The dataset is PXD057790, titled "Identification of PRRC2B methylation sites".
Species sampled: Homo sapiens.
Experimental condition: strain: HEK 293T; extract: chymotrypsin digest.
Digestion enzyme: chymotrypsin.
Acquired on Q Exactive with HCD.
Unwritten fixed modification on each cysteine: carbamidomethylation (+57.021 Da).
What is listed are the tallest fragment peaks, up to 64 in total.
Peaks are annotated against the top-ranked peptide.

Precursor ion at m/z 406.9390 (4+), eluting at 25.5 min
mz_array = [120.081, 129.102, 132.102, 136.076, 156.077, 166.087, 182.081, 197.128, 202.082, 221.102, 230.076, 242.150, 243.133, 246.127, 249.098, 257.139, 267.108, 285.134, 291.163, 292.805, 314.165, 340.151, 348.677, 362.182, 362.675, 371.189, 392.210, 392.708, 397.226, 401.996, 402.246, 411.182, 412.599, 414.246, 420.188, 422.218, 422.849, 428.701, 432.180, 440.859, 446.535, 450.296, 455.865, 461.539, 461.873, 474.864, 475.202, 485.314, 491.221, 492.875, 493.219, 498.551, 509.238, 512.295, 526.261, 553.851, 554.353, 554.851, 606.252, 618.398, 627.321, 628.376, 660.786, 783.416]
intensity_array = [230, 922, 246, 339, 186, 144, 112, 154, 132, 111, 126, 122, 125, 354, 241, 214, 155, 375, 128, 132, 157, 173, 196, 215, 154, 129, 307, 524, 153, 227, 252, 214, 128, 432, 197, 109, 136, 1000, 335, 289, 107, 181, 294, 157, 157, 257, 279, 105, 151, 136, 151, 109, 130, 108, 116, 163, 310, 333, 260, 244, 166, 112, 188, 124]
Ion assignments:
132.102  y1 +L
397.226  y3 +HQ
526.261  y4 +E
285.134  b2 +HF
512.295  b4 +KV
627.321  b5 +D
314.165  b5²⁺
371.189  b6²⁺ +N
428.701  b7²⁺ +D
493.219  b8²⁺ +E
455.865  b11³⁺ +NEH
498.551  b12³⁺ +Q
242.150  y2-H2O
243.133  y2-NH3
509.238  y4-NH3
362.182  b6-H2O²⁺
362.675  b6-NH3²⁺
420.188  b7-NH3²⁺
606.252  b10-NH3²⁺
257.139  a2
120.081  immonium F
Peptide call: HFKVDNDENEHQL
Confidence in the match: 99%
Molecular formula: C69H101N21O25; Calculated mass: 1623.7277 Da; Bonds covered: 10 of 12; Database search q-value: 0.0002; Protein match: Nucleophosmin (NPM1, P06748); Protein positions: 30-42; Species: Homo sapiens; Precursor neutral mass: 1623.727 Da; Order taken from the database: H1-F2, K3-V4